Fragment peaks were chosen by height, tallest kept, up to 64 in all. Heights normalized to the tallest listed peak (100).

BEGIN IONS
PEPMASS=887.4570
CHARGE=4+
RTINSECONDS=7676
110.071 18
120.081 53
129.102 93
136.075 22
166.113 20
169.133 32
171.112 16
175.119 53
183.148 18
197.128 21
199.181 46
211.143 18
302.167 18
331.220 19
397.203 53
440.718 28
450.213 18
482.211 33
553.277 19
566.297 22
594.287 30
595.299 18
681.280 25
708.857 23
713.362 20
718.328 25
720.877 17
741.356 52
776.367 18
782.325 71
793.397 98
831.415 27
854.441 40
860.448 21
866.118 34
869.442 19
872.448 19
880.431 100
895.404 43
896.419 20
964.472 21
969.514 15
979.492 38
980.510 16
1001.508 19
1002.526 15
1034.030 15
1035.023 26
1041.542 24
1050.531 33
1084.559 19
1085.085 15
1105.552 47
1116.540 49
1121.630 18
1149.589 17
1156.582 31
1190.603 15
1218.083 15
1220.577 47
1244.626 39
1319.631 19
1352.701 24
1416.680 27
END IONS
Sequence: LKPPFPADVGVFGC[Carbamidomethyl]PTTVANVETVAVSPTIC[Trioxidation]RR, 0.40
Measured neutral mass: 3545.799 Da
Fragment annotation:
mz,ion
120.081,immonium F
166.113,y2^2
175.119,y1
302.167,int. TTV
331.220,y2
397.203,y6^2
440.718,y7^2
482.211,y3
566.297,y10-H2O^2
595.299,y4
741.356,y20^3
776.367,y6-NH3
793.397,y6
880.431,y7
979.492,y8
1035.023,b20^2
1050.531,y9
1084.559,b21^2
1121.630,b11
1149.589,y10
1190.603,b23-H2O^2

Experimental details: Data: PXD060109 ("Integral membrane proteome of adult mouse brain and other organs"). The sample comes from Mus musculus. Experimental condition: genotype: wild type; material: heart; extract: integral membrane fraction (carbonate-extracted); time: adult. Digest: trypsin.